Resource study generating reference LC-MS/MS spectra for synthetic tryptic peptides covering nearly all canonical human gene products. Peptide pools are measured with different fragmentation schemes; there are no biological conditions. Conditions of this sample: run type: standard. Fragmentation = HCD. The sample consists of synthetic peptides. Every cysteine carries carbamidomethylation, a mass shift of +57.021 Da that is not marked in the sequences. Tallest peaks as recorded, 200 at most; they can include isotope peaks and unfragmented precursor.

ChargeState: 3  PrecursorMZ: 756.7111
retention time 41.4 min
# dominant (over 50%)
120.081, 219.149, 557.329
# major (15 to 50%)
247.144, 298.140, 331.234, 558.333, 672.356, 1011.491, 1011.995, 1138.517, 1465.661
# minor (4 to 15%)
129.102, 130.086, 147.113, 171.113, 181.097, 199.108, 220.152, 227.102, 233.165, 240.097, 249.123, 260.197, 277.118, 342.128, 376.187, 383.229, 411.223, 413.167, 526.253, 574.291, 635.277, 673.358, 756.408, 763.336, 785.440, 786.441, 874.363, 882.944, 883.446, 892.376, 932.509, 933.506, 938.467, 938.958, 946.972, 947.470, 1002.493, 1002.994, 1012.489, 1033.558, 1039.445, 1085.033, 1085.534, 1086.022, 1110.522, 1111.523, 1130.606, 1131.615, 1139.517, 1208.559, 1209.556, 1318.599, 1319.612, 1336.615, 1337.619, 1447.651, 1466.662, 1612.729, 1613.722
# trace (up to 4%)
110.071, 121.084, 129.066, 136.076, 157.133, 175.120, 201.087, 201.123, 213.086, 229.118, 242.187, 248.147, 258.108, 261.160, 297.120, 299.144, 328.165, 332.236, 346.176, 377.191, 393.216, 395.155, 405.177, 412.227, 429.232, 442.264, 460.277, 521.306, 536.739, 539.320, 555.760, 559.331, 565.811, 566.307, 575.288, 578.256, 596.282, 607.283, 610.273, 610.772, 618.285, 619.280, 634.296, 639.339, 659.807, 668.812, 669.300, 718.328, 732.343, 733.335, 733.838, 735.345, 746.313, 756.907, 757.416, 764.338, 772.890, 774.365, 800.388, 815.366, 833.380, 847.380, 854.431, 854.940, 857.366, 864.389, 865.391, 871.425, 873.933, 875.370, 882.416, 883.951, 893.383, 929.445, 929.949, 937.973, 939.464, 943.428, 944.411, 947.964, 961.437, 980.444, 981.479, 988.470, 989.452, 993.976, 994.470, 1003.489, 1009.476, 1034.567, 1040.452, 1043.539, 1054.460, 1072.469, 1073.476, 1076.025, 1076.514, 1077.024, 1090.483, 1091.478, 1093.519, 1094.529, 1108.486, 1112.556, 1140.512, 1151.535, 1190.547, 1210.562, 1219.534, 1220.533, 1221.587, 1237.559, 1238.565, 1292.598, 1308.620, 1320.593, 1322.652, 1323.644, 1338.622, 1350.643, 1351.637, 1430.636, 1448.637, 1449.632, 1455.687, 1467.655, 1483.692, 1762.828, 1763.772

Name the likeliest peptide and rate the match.
- VFEQGYREEPTFIDPEAIK, probability 99%

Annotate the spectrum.
y5 at 557.329, a2 at 219.149, imm F at 120.081, b2 at 247.144, PEA internal at 298.140, y17²⁺ at 1011.491, b12-H2O at 1465.661, y5 M+1 at 558.333, y17²⁺ M+1 at 1011.995, y6 at 672.356, b9 at 1138.517, y3 at 331.234, b11 at 1336.615, y15²⁺ at 882.944, y8 at 932.509, y7 at 785.440, y16²⁺ at 946.972, b12-H2O M+1 at 1466.662, y1 at 147.113, y2 at 260.197, PEAI internal at 411.223, y10 at 1130.606, EP internal at 227.102, FE internal at 277.118, y15²⁺ M+1 at 883.446, y18²⁺ M+1 at 1085.534, y17²⁺ M+2 at 1012.489, DPEA internal at 413.167, y16²⁺ M+1 at 947.470, y1-H2O at 129.102, a9 at 1110.522, b11 M+1 at 1337.619, y18²⁺ at 1085.033, b9 M+1 at 1139.517, b3 at 376.187, TF internal at 249.123, a2 M+1 at 220.152, DPE internal at 342.128, y9 at 1033.558, y16-NH3²⁺ at 938.467, PT internal at 199.108, y17-H2O²⁺ at 1002.493, PTFID internal at 574.291, y17-H2O²⁺ M+1 at 1002.994, y1-NH3 at 130.086, y6 M+1 at 673.358, y7 M+1 at 786.441, b11-H2O at 1318.599, y8 M+1 at 933.506, PT-H2O internal at 181.097, EQ-H2O internal at 240.097, a9 M+1 at 1111.523, FI-CO internal at 233.165, PT-CO internal at 171.113, b11-H2O M+1 at 1319.612, y10 M+1 at 1131.615, y15²⁺ M+2 at 883.951, y9 M+1 at 1034.567, y16²⁺ M+2 at 947.964, b8 at 1009.476, imm F M+1 at 121.084, y10²⁺ at 565.811, b12-H2O M+2 at 1467.655, b2 M+1 at 248.147, PEA internal M+1 at 299.144, y16-H2O²⁺ at 937.973, y14²⁺ at 854.431, EQ internal at 258.108, b11 M+2 at 1338.622, y17-H2O²⁺ M+2 at 1003.489, DP internal at 213.086, PTF internal at 346.176, y15-H2O²⁺ at 873.933, y5-H2O at 539.320, b11²⁺ at 668.812, imm Y at 136.076, y4 at 460.277, y6-NH3²⁺ at 328.165, b11-H2O²⁺ at 659.807, y5 M+2 at 559.331, FEQ internal at 405.177, y18-NH3²⁺ at 1076.514, a8 at 981.479, FI internal at 261.160, b9 M+2 at 1140.512, b12-H2O²⁺ at 733.335, PEAI internal M+1 at 412.227, ID-CO internal at 201.123, b10²⁺ at 618.285, ID internal at 229.118, a11 at 1308.620, y2-H2O at 242.187, y18-H2O²⁺ at 1076.025, b12 at 1483.692, YREE internal at 578.256, EA internal at 201.087, GYR internal at 377.191, y3 M+1 at 332.236, y4-H2O at 442.264, y14²⁺ M+1 at 854.940, y18-NH3²⁺ M+1 at 1077.024, b12-H2O²⁺ M+1 at 733.838, a12 at 1455.687